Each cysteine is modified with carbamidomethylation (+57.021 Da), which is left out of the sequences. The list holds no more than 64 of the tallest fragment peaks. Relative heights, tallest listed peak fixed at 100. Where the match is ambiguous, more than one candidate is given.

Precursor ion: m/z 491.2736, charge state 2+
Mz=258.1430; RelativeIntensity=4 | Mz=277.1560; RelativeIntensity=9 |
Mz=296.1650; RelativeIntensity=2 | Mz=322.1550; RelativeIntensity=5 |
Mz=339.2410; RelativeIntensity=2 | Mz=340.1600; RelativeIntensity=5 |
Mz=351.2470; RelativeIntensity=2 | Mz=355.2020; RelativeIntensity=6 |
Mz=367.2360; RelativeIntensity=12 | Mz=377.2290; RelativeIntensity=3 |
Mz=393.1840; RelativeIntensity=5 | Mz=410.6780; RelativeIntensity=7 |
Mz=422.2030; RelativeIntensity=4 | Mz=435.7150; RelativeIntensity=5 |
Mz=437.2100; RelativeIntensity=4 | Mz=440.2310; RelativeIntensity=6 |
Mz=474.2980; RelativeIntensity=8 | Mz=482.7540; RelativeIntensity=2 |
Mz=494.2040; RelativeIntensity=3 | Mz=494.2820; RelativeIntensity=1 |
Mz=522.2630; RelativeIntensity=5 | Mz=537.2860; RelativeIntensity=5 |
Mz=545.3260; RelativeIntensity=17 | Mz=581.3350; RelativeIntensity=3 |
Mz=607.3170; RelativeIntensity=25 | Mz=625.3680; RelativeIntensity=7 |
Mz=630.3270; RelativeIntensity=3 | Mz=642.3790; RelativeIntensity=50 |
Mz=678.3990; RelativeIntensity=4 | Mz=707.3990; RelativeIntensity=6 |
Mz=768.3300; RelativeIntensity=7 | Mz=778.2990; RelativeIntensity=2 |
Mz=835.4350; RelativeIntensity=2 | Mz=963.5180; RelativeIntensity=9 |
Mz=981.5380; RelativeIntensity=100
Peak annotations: 545.3260 y5 | 642.3790 y6 | 340.1600 b4 | 437.2100 b5 | 607.3170 b7 | 835.4350 b9 | 258.1430 y2-H2O | 377.2290 y7-NH3^2+ | 482.7540 parent-NH3^2+ | 981.5380 parent
Assignment: GN[-17.0265]GKPAVVEK
ID confidence: likely
Observed mass: 980.533 Da

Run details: This sample is of Flavobacterium johnsoniae origin. Proteins were digested with trypsin. Instrument = timsTOF Pro.